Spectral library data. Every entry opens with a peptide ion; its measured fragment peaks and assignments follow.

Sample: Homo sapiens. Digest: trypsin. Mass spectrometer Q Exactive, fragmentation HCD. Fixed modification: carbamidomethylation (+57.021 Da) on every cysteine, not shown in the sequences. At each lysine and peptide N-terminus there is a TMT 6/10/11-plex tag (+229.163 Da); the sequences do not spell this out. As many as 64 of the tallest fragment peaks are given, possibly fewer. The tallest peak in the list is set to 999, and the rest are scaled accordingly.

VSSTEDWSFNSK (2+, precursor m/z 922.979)
230.170 (999) <cleaved tag>
848.421 (479) <b6>
301.244 (280) <a1>
329.239 (251) <b1>
997.535 (223) <y6>
416.271 (159) <b2>
463.309 (157) <y2>
376.277 (154) <y1>
914.468 (145) <precursor-NH3 2+>
577.349 (128) <y3>
811.450 (125) <y5>
724.421 (124) <y4>
1687.815 (122)
733.393 (115) <b5>
1690.821 (112)
1517.722 (106) <y11 isotope>
1516.711 (82) <y11>
1686.817 (75)
248.181 (73)
1112.559 (72) <y7>
503.302 (69) <b3>
1121.531 (64) <b8>
900.963 (63)
1103.520 (59) <b8-H2O>
138.055 (55)
188.160 (36)
1034.503 (34) <b7>
980.504 (34) <y6-NH3>
1669.794 (33)
604.352 (33) <b4>
186.153 (30)
1672.795 (30)
1380.666 (30)
1007.513 (30) <a7 isotope>
176.160 (29)
173.150 (28)
485.292 (28) <b3-H2O>
1006.505 (28) <a7>
560.323 (28) <y3-NH3>
1430.677 (26)
705.400 (25) <a5>
1242.602 (25)
1429.664 (24)
1113.689 (24)
576.358 (23) <a4>
1473.582 (22)
475.310 (22) <a3>
1130.583 (21)
1138.252 (21)
786.286 (20)
159.092 (20) <imm(W)>
830.411 (19) <b6-H2O>
186.076 (19)
120.081 (18) <imm(F)>
382.331 (16)
426.423 (16)
331.928 (15)
416.244 (15)
259.170 (14)
230.159 (14)
257.256 (13)
170.605 (12)
134.363 (11)
131.336 (10)
Posterior probability: 99%

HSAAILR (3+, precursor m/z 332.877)
230.170 (999) <cleaved tag>
170.121 (420)
151.125 (351)
376.275 (342)
367.229 (291) <b1>
175.119 (263) <y1>
248.180 (234)
215.155 (231)
472.324 (223) <y4>
184.118 (188) <b1 2+>
240.150 (170)
288.203 (164) <y2>
120.081 (153)
329.239 (132)
443.282 (130)
401.286 (124) <y3>
271.176 (124) <y2-NH3>
188.160 (115)
227.634 (110) <b2 2+>
301.243 (110)
218.629 (100) <b2-H2O 2+>
343.254 (89)
454.261 (89) <b2>
387.720 (79)
339.235 (79) <a1>
158.092 (77) <y1-NH3>
231.112 (76)
433.297 (75)
327.687 (73)
403.239 (67)
157.126 (63)
247.197 (63)
436.249 (63) <b2-H2O>
540.334 (61)
258.671 (58)
254.147 (58) <b3-H2O 2+>
290.193 (58)
156.113 (56)
263.191 (54)
157.133 (53)
340.234 (52)
321.694 (52)
185.129 (50)
429.303 (49)
213.637 (48)
176.160 (48)
774.434 (47)
173.149 (47)
261.484 (47)
391.239 (45)
543.362 (43) <y5>
326.702 (42)
256.673 (38)
199.180 (35)
175.156 (35)
248.160 (34)
300.704 (34)
386.259 (33)
267.160 (33)
512.339 (33)
192.644 (33)
412.275 (33)
525.299 (32) <b3>
596.334 (31) <b4>
Posterior probability: 99%

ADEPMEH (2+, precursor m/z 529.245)
156.077 (999) <y1>
545.277 (940) <b3>
416.234 (804) <b2>
773.370 (322) <b5>
642.330 (316) <b4>
745.375 (270) <a5>
267.109 (269) <y2-H2O>
517.282 (217) <a3>
249.098 (203)
230.170 (193) <cleaved tag>
874.419 (170) <a6>
902.416 (139) <b6>
301.207 (127) <b1>
285.676 (123)
285.119 (95) <y2>
221.104 (94)
273.212 (64) <a1>
513.213 (47) <y4>
344.250 (44)
318.234 (43)
697.372 (39)
358.143 (38) <internal EPM>
229.101 (35) <internal PM>
248.181 (34)
175.119 (32)
201.106 (31) <internal PM-CO>
544.276 (30)
340.132 (18) <internal EPM-H2O>
416.263 (18)
415.232 (17)
156.070 (16)
495.200 (13) <y4-H2O>
166.061 (12)
186.153 (12)
416.159 (12) <y3>
527.267 (11) <b3-H2O>
350.197 (11)
416.277 (10)
Posterior probability: 99%

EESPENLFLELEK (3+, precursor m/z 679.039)
915.426 (999) <b6>
376.276 (901) <y1>
505.319 (680) <y2>
575.288 (629) <b3>
120.081 (617) <imm(F)>
230.170 (615) <cleaved tag>
618.404 (431) <y3>
801.383 (419) <b5>
747.445 (396) <y4>
1028.512 (382) <b7>
248.181 (363)
514.759 (272)
860.531 (216) <y5>
341.146 (195) <internal PEN>
233.165 (189) <internal LF-CO>
136.076 (177)
488.256 (163) <b2>
243.134 (160) <internal LE>
215.139 (155) <internal LE-CO>
534.345 (138)
487.308 (132) <y2-H2O>
1000.518 (115) <a7>
557.277 (114) <b3-H2O>
175.119 (107)
359.212 (107) <b1>
463.308 (101)
458.217 (98)
729.433 (92) <y4-H2O>
227.103 (90) <internal PE>
887.431 (89) <a6>
261.160 (84) <internal LF>
471.276 (83)
470.774 (81)
1175.579 (78) <b8>
547.294 (73) <a3>
1007.599 (69) <y6>
769.466 (66)
201.124 (66)
914.425 (63)
183.113 (62)
343.254 (57)
197.129 (57)
801.470 (47)
200.139 (37) <internal NL-CO>
662.335 (36)
159.092 (35)
644.418 (35)
331.219 (34) <a1>
813.945 (34)
711.455 (31)
315.260 (31)
188.160 (30)
773.388 (30) <a5>
300.156 (29)
173.150 (28)
228.134 (28) <internal NL>
571.341 (28)
225.124 (28) <internal LE-H2O>
365.239 (28)
489.362 (27)
647.428 (27)
176.159 (27)
323.134 (26) <internal PEN-H2O>
657.379 (26)
Posterior probability: 99%

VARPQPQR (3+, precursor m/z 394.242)
175.119 (999) <y1>
512.796 (952)
400.230 (909) <y3>
625.340 (775) <y5>
539.350 (736) <b3-NH3>
248.181 (698)
391.247 (661) <b5 2+>
402.255 (615)
230.170 (588) <cleaved tag>
329.238 (512) <b1>
226.119 (479) <internal PQ>
400.273 (427) <b2>
473.292 (399)
383.203 (350) <y3-NH3>
331.218 (343)
377.250 (320)
278.692 (301) <b3 2+>
489.807 (292)
145.118 (277)
511.263 (273) <y4-NH3>
417.302 (248)
835.453 (240) <y7-NH3>
503.803 (234) <b7 2+>
301.244 (213) <a1>
158.092 (198) <y1-NH3>
822.478 (159)
511.356 (146)
426.744 (141) <y7 2+>
544.329 (137)
374.259 (128)
286.151 (81) <y2-NH3>
608.316 (80) <y5-NH3>
366.177 (80)
335.732 (80)
439.775 (79) <b6 2+>
365.193 (77)
514.354 (76)
850.477 (76)
211.119 (73)
400.253 (72)
448.288 (71)
478.759 (70)
318.705 (69) <b4-NH3 2+>
369.218 (69)
368.884 (68)
597.368 (64)
383.225 (61)
340.200 (59)
303.223 (58)
186.124 (58)
997.882 (57)
132.070 (57)
175.126 (57)
378.718 (57)
528.287 (56) <y4>
188.159 (54)
399.292 (54)
198.124 (54) <internal PQ-CO>
446.300 (53)
337.518 (53)
511.795 (51)
443.742 (50)
653.428 (49) <b4>
1187.111 (48)
Posterior probability: 99%